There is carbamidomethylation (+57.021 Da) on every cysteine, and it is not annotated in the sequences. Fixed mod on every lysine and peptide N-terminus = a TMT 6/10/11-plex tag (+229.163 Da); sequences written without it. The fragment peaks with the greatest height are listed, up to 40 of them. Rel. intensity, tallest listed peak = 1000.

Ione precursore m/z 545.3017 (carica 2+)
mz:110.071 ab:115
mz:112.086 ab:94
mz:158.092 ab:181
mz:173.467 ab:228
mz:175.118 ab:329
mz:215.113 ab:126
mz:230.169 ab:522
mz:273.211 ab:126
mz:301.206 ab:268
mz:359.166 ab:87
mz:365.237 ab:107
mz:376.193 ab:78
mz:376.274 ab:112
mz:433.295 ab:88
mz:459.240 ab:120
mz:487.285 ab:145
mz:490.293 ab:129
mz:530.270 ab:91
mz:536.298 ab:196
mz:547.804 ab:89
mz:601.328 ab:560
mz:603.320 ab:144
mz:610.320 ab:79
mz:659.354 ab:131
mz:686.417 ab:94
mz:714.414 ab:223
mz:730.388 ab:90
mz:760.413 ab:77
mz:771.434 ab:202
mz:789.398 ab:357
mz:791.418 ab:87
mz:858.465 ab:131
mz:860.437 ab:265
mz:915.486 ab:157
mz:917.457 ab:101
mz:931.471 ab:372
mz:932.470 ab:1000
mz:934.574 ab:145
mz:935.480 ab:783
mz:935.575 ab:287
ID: AWNLGSGR [confident]
Elemental formula: C45[13C]4H77N14[15N]O13
Monoisotopic mass: 1088.5930 Da
Error: -3.8 ppm
Explained intensity: 47%
Protein match: UDP-glucose 4-epimerase (CTHT_0037640, G0S804)
Residues: 279-286
Order not shown by the fragments: none
Matched peaks: 112.086 imm. R-NH3, 158.092 y1-NH3, 175.118 y1, 215.113 y2-NH3, 230.169 intact tag, 273.211 a1, 301.206 b1, 359.166 y4-NH3, 376.193 y4, 487.285 b2, 536.298 parent-H2O(2+), 601.328 b3, 603.320 y6, 686.417 a4, 714.414 b4, 771.434 b5, 789.398 y7, 858.465 b6, 915.486 b7

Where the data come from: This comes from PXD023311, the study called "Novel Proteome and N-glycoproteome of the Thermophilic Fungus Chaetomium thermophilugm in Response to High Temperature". The sample derives from Thermochaetoides thermophila. Conditions of this sample: strain: CGMCC 3.17990; material: mycelium; medium: CCM medium; time: 3 days growth; temperature: 30, 50 and 55 °C mixed in one TMT set; fraction: 11. Protease: trypsin. Tandem mass spectra were obtained on Q Exactive Plus by means of HCD fragmentation.